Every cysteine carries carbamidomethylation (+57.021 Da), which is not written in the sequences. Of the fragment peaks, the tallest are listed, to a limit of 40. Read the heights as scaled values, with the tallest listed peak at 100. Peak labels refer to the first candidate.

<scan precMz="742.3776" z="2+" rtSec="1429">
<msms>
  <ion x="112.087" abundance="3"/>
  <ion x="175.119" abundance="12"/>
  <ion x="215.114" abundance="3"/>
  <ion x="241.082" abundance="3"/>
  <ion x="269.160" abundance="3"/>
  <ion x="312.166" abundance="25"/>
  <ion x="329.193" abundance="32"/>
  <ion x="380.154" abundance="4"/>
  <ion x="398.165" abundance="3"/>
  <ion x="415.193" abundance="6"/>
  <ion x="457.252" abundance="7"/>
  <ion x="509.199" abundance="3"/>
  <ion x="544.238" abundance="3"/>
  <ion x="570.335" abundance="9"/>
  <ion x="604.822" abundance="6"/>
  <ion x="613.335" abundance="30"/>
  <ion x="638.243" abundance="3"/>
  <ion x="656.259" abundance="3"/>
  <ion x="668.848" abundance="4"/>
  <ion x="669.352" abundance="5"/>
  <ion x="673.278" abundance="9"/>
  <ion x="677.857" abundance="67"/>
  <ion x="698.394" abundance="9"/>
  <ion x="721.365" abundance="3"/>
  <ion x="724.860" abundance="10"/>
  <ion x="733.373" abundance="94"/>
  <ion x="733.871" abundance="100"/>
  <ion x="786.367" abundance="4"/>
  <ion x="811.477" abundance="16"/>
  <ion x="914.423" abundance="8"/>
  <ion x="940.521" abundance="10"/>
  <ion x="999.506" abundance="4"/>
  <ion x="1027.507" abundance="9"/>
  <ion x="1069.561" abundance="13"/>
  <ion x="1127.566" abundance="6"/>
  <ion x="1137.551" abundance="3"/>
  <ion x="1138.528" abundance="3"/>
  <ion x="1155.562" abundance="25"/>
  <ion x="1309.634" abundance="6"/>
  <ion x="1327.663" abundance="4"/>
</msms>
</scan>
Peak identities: y1 +R (175.12); y3 +PG (329.19); y4 +Q (457.25); y5 +L (570.34); y6 +Q (698.39); y7 +L (811.48); y8 +E (940.52); y9 +E (1069.56); y10²⁺ +R (613.34); y11²⁺ +E (677.86); b3 +EER (415.19); b4 +E (544.24); b5 +E (673.28); b6 +L (786.37); b7 +Q (914.42); b8 +L (1027.51); b9 +Q (1155.56); b11 +PG (1309.63); y2-NH3 (215.11); y3-NH3 (312.17); y10-NH3²⁺ (604.82); y11-H2O²⁺ (668.85); b2-H2O (241.08); b3-NH3 (398.17); b9-H2O (1137.55); b9-NH3 (1138.53); a8 (999.51); a9 (1127.57); prec-H2O²⁺ (733.37); prec-NH3²⁺ (733.87); imm(R-NH3) (112.09); y11-H2O²⁺+i (669.35)
ID: EEREELQLQPGR [99%]
Elemental formula: C61H102N20O23
Error: -1.4 ppm
Matched intensity: 94%
Backbone bonds with an ion: 10 of 11
Precursor neutral mass: 1482.741 Da
Stretches of unproven order: P10-G11

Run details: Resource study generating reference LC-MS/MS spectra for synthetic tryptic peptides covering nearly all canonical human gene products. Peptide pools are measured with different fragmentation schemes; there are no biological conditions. Fragment ions were generated by HCD. The peptides are synthetic standards.